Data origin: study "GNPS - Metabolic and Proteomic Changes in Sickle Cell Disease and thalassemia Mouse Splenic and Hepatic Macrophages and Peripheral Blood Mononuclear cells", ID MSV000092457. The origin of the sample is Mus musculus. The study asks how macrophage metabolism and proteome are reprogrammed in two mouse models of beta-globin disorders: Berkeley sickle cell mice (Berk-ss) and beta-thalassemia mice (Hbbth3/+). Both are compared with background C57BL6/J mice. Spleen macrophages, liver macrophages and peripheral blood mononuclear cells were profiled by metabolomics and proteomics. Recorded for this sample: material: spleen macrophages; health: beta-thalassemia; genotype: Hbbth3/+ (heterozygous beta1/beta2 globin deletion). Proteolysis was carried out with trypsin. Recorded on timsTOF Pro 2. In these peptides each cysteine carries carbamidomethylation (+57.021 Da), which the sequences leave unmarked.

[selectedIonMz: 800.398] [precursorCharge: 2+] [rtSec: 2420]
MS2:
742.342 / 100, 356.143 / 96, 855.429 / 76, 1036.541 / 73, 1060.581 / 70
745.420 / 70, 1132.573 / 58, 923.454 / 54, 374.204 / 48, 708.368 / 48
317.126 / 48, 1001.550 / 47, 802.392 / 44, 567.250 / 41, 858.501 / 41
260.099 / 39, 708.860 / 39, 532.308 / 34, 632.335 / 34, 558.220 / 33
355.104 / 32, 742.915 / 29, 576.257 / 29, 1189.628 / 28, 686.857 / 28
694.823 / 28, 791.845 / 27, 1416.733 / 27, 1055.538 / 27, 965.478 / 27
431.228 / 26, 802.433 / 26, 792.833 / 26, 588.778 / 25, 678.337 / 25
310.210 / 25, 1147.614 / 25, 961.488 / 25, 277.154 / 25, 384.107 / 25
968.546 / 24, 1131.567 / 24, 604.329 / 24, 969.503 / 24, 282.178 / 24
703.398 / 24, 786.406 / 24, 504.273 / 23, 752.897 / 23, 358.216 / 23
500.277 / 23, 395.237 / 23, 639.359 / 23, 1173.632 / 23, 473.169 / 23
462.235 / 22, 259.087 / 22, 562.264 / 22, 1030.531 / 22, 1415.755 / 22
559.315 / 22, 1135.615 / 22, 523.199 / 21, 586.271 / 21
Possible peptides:
#1 EEPIYIITEFM[Oxidation]AK 90%
Mods: oxidation on M11 | Molecular formula: C74H114N14O23S | Intensity explained: 14% | Bond coverage: 4 of 12 | Protein: Tyrosine-protein kinase Lyn (Lyn, P25911) | Location: 312-324 | Taxon: Mus musculus | Neutral mass: 1598.781 Da | Residues whose order the peaks leave open: E1-P3, Y5-I6, T8-K13
Explained peaks: 356.14 is b3, 742.34 is y6, 855.43 is y7, 1131.57 is y9